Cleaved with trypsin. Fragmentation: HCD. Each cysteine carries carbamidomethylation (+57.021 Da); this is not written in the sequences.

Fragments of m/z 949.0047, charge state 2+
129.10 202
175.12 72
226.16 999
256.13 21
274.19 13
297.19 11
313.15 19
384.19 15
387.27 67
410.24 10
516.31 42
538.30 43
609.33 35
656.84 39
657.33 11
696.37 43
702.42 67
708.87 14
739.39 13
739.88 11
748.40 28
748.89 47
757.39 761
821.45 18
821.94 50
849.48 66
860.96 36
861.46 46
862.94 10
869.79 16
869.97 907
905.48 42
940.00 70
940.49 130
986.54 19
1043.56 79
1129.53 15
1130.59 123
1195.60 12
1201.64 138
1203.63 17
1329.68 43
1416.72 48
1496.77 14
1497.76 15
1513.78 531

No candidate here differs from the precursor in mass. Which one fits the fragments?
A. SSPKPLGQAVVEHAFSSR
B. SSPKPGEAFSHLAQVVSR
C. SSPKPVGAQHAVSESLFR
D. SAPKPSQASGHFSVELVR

Candidate D: SAPKPSQASGHFSVELVR. Matched b and y fragment ions: 3 for A, 3 for B, 3 for C and 21 for D.

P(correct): 0.99
Peak labels:
175.12 → y(1)
226.16 → PK internal
256.13 → b(3)
274.19 → y(2)
297.19 → APK internal
313.15 → PSQ internal
384.19 → PSQA internal
387.27 → y(3)
410.24 → PKPS internal
516.31 → y(4)
538.30 → PKPSQ internal
609.33 → PKPSQA internal
656.84 → y(12)-NH3 2+
696.37 → b(7)
702.42 → y(6)
708.87 → y(13) 2+
748.40 → y(14)-H2O 2+
748.89 → y(14)-NH3 2+
757.39 → y(14) 2+
821.45 → y(15) 2+
849.48 → y(7)
860.96 → y(16)-H2O 2+
861.46 → y(16)-NH3 2+
869.97 → y(16) 2+
905.48 → y(17) 2+
940.00 → p-H2O 2+
940.49 → p-NH3 2+
986.54 → y(8)
1043.56 → y(9)
1130.59 → y(10)
1195.60 → b(12)
1201.64 → y(11)
1329.68 → y(12)
1416.72 → y(13)
1496.77 → y(14)-NH3
1513.78 → y(14)